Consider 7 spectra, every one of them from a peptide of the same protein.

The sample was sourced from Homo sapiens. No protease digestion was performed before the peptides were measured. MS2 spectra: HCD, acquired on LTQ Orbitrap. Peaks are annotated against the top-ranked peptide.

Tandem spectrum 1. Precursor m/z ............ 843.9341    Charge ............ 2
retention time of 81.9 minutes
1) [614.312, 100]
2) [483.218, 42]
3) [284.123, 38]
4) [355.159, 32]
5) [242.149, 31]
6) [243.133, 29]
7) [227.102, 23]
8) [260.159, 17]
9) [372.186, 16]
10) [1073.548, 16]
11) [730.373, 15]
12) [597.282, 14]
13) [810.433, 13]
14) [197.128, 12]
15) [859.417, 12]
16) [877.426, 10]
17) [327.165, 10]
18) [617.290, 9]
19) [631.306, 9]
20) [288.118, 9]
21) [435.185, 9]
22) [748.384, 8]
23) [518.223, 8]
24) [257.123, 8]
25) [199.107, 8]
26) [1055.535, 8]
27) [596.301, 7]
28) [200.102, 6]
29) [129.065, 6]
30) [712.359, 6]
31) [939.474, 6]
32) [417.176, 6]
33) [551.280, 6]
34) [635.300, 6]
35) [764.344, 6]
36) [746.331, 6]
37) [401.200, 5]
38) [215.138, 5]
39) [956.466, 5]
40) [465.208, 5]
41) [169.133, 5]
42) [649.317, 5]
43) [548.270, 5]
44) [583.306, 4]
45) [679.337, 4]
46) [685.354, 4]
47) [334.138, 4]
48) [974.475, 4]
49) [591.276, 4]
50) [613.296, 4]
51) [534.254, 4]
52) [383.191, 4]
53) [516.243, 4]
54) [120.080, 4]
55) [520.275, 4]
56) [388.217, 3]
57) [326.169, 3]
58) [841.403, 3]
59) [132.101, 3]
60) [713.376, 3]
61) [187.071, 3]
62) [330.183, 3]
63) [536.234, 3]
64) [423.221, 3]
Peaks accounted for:
* 132.101 = y1
* 260.159 = y2
* 388.217 = y4
* 614.312 = y6
* 713.376 = y7
* 810.433 = y8
* 939.474 = y9
* 215.138 = b2
* 401.200 = b4
* 548.270 = b5
* 649.317 = b6
* 748.384 = b7
* 877.426 = b8
* 974.475 = b9
* 1073.548 = b10
* 242.149 = y2-H2O
* 243.133 = y2-NH3
* 596.301 = y6-H2O
* 597.282 = y6-NH3
* 197.128 = b2-H2O
* 383.191 = b4-H2O
* 631.306 = b6-H2O
* 730.373 = b7-H2O
* 859.417 = b8-H2O
* 956.466 = b9-H2O
* 1055.535 = b10-H2O
* 520.275 = a5
* 129.065 = int(GA)
* 187.071 = int(GE)
* 199.107 = int(EP-CO)
* 200.102 = int(AQ)
* 227.102 = int(EP)
* 257.123 = int(GAQ)
* 284.123 = int(PEG)
* 288.118 = int(TGE)
* 326.169 = int(VEP)
* 334.138 = int(GEF)
* 355.159 = int(PEGA)
* 423.221 = int(EPVP)
* 435.185 = int(TGEF)
* 483.218 = int(PEGAQ)
* 551.280 = int(PVPEGA)
* 120.080 = Imm-F
Peptide candidates:
1) LTGEFTVEPVPEGAQL 0.99

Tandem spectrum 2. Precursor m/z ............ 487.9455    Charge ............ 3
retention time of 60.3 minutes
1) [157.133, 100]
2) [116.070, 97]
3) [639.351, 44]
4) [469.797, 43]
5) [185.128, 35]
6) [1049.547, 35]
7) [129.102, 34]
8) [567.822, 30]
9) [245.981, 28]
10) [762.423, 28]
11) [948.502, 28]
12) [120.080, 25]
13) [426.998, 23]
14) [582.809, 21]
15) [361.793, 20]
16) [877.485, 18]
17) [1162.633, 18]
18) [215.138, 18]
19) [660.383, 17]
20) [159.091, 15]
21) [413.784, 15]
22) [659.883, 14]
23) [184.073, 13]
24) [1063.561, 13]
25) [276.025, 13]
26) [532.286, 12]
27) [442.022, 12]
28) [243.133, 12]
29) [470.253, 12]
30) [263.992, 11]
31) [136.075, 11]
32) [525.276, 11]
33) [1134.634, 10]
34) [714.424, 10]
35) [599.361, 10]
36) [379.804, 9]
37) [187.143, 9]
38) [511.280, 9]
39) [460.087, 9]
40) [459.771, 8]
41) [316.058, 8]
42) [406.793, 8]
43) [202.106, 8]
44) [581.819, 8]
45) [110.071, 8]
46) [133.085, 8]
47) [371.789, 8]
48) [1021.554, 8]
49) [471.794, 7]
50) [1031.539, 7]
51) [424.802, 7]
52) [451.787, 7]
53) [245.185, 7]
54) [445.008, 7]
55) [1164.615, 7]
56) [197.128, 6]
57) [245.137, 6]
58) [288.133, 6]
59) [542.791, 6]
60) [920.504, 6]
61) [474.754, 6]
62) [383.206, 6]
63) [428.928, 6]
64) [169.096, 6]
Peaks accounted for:
* 116.070 = y1
* 714.424 = y7
* 877.485 = y8
* 1063.561 = y9
* 532.286 = y9++
* 1164.615 = y10
* 582.809 = y10++
* 639.351 = y11++
* 185.128 = b2
* 157.133 = a2
* 136.075 = Imm-Y
* 159.091 = Imm-W
Peptide candidates:
1) AIITWYKRGGSLP 0.99

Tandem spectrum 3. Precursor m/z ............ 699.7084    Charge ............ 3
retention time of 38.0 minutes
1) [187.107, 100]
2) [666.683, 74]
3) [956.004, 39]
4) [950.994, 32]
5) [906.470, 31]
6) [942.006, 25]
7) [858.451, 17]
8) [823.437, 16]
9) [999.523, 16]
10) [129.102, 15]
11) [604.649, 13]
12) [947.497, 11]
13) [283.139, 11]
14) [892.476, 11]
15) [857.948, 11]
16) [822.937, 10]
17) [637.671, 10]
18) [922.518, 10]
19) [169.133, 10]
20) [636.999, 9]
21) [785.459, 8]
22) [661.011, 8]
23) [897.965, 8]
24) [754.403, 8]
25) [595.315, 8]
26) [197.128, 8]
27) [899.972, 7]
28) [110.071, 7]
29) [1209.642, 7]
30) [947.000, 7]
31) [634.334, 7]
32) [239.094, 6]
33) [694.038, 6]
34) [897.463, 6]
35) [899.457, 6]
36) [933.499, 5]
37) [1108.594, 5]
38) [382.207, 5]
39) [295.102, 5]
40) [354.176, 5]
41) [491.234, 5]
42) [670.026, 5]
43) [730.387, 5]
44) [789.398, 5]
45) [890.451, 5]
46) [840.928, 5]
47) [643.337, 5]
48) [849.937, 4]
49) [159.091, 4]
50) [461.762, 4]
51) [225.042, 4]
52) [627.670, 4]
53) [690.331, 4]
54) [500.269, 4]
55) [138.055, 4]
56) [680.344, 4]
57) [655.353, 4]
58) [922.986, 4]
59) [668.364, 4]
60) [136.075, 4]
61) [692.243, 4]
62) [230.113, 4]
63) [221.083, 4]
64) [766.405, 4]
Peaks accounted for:
* 187.107 = y2
* 785.459 = y8
* 922.518 = y9
* 461.762 = y9++
* 1108.594 = y10
* 1209.642 = y11
* 754.403 = y14++
* 822.937 = y15++
* 858.451 = y16++
* 950.994 = y18++
* 634.334 = y18+++
* 999.523 = y19++
* 666.683 = y19+++
* 197.128 = b2
* 382.207 = b4
* 789.398 = b8
* 899.457 = b17++
* 956.004 = b18++
* 849.937 = y16-NH3++
* 890.451 = b17-H2O++
* 947.000 = b18-H2O++
* 947.497 = b18-NH3++
* 169.133 = a2
* 283.139 = int(PGQ)
* 354.176 = int(PGQA)
* 491.234 = int(PGQAH)
* 110.071 = Imm-H
* 159.091 = Imm-W
* 823.437 = y15++ M+1
Peptide candidates:
1) VPGQAHAQVTWHKRGGSLPA 0.99

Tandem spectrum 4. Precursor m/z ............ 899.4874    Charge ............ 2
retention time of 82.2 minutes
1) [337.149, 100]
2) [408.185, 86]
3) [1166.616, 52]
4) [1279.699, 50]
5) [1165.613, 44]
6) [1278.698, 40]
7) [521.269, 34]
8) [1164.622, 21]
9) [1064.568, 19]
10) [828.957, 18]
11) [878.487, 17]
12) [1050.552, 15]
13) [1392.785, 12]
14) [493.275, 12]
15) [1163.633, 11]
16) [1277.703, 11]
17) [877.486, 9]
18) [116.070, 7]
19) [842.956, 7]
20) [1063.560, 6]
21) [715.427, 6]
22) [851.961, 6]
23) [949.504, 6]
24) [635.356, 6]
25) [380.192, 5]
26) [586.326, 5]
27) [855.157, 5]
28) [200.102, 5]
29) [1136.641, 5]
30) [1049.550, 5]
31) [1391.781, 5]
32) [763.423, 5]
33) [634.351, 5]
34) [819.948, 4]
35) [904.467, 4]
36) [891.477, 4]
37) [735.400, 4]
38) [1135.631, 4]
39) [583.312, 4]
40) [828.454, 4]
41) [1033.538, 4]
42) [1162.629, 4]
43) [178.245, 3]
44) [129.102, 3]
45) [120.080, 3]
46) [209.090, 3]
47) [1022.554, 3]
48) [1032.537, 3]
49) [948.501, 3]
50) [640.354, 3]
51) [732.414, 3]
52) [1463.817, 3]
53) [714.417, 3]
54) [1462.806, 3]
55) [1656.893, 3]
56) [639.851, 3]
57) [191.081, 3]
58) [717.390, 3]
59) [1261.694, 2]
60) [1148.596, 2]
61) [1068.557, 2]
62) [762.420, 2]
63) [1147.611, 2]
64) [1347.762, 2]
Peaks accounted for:
* 116.070 = y1
* 586.326 = y6
* 714.417 = y7
* 877.486 = y8
* 1063.560 = y9
* 1164.622 = y10
* 1277.703 = y11
* 209.090 = b2
* 337.149 = b3
* 408.185 = b4
* 521.269 = b5
* 634.351 = b6
* 735.400 = b7
* 191.081 = b2-H2O
* 717.390 = b7-H2O
* 380.192 = a4
* 493.275 = a5
* 200.102 = int(QA)
Peptide candidates:
1) (-17.03)-QPQAIITWYKRGGSLP 0.99

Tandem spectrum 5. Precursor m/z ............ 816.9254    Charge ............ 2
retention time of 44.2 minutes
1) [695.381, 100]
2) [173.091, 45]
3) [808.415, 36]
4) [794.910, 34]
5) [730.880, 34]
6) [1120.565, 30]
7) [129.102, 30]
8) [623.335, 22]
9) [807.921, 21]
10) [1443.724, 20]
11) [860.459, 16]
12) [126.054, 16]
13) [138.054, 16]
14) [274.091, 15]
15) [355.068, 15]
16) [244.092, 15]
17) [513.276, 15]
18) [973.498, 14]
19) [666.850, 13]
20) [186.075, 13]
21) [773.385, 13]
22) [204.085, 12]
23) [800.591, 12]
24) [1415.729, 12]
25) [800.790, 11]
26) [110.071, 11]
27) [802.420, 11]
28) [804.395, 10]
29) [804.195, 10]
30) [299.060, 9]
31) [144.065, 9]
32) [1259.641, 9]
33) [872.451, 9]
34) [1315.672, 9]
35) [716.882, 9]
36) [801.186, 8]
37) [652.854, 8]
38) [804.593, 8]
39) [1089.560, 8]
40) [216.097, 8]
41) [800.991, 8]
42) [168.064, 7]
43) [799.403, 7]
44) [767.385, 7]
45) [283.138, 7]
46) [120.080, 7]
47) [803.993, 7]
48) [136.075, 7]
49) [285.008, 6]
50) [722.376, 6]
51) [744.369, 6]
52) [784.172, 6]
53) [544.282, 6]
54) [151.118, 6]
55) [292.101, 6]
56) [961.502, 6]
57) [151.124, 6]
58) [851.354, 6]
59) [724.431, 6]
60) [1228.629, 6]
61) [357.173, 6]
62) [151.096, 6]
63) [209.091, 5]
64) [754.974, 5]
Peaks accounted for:
* 173.091 = y2
* 544.282 = y5
* 773.385 = y7
* 872.451 = y8
* 973.498 = y9
* 1120.565 = y10
* 695.381 = y12++
* 244.092 = b3
* 357.173 = b4
* 513.276 = b5
* 860.459 = b8
* 961.502 = b9
* 1089.560 = b10
* 623.335 = b11++
* 666.850 = b12++
* 730.880 = b13++
* 283.138 = y3-H2O
* 1259.641 = y11-NH3
* 744.369 = b7-NH3
* 1228.629 = b11-NH3
* 1315.672 = b12-NH3
* 1443.724 = b13-NH3
* 722.376 = b13-NH3++
* 216.097 = a3
* 807.921 = p-H2O++
* 808.415 = p-NH3++
* 120.080 = Imm-F
Peptide candidates:
1) GGELRFTVTQRSQPG 0.99

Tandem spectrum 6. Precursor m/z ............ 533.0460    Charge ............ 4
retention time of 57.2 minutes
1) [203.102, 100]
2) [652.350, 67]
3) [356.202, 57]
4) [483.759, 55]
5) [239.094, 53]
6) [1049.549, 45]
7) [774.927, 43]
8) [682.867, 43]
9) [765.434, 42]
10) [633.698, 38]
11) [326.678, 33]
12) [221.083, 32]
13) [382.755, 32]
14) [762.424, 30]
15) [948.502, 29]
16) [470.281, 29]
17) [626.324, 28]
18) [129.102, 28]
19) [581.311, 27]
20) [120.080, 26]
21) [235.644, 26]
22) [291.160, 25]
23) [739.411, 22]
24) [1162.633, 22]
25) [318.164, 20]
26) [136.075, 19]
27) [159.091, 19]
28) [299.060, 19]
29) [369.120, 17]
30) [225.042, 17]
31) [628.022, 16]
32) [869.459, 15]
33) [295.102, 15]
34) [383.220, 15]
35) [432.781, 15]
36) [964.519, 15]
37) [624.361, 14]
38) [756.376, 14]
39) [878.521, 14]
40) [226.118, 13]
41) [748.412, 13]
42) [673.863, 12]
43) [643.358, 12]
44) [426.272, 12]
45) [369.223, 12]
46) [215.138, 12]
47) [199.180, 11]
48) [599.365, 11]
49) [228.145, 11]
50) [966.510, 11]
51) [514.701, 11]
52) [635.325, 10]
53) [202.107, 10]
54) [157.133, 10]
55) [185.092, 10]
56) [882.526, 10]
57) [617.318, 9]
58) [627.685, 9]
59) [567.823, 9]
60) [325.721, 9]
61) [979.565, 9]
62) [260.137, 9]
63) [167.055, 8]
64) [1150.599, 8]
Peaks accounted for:
* 203.102 = y2
* 964.519 = y9
* 1150.599 = y10
* 626.324 = y11++
* 682.867 = y12++
* 739.411 = y13++
* 774.927 = y14++
* 228.145 = b2
* 356.202 = b3
* 581.311 = b5
* 291.160 = b5++
* 652.350 = b6
* 326.678 = b6++
* 765.434 = b7
* 383.220 = b7++
* 878.521 = b8
* 979.565 = b9
* 185.092 = y2-H2O
* 617.318 = y11-H2O++
* 673.863 = y12-H2O++
* 635.325 = b6-NH3
* 318.164 = b6-NH3++
* 748.412 = b7-NH3
* 215.138 = int(IT)
* 226.118 = int(QP)
* 426.272 = int(QAII)
* 136.075 = Imm-Y
* 159.091 = Imm-W
Peptide candidates:
1) ARQPQAIITWYKRGGSLPS 0.99

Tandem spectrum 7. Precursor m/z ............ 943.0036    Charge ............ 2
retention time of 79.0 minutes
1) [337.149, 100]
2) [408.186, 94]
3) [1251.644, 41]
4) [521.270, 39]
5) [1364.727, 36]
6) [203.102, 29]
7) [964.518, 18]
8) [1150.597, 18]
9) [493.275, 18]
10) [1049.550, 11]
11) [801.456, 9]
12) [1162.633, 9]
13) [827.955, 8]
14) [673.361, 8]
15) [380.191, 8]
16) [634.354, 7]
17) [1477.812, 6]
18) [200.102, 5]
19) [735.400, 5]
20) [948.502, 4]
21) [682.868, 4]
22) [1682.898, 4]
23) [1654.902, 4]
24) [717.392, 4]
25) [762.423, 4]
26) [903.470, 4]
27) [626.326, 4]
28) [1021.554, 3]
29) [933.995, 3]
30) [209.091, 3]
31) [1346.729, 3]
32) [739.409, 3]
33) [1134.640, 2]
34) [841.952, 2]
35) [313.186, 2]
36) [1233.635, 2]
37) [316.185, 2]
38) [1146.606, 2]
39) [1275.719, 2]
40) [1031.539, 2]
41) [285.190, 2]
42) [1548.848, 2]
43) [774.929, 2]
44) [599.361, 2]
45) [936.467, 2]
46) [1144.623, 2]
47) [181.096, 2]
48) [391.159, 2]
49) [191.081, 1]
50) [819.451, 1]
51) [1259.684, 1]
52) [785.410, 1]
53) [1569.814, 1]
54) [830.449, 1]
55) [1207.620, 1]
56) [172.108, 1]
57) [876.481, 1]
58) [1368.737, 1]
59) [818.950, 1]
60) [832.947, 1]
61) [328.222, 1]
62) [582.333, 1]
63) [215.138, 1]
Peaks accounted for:
* 203.102 = y2
* 316.185 = y3
* 673.361 = y7
* 801.456 = y8
* 964.518 = y9
* 1150.597 = y10
* 1251.644 = y11
* 626.326 = y11++
* 1364.727 = y12
* 682.868 = y12++
* 1477.812 = y13
* 739.409 = y13++
* 1548.848 = y14
* 774.929 = y14++
* 209.091 = b2
* 337.149 = b3
* 408.186 = b4
* 521.270 = b5
* 634.354 = b6
* 735.400 = b7
* 1368.737 = b11
* 1569.814 = b14
* 785.410 = b14++
* 1682.898 = b15
* 841.952 = b15++
* 1233.635 = y11-H2O
* 1346.729 = y12-H2O
* 830.449 = y15-NH3++
* 191.081 = b2-H2O
* 391.159 = b4-NH3
* 717.392 = b7-H2O
* 903.470 = b8-H2O
* 832.947 = b15-H2O++
* 181.096 = a2
* 380.191 = a4
* 493.275 = a5
* 1654.902 = a15
* 933.995 = p-H2O++
* 172.108 = int(QA-CO)
* 200.102 = int(QA)
* 215.138 = int(IT)
* 313.186 = int(QAI)
* 328.222 = int(IIT)
Peptide candidates:
1) (-17.03)-QPQAIITWYKRGGSLPS 0.99

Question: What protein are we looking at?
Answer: Basement membrane-specific heparan sulfate proteoglycan core protein (HSPG2, P98160).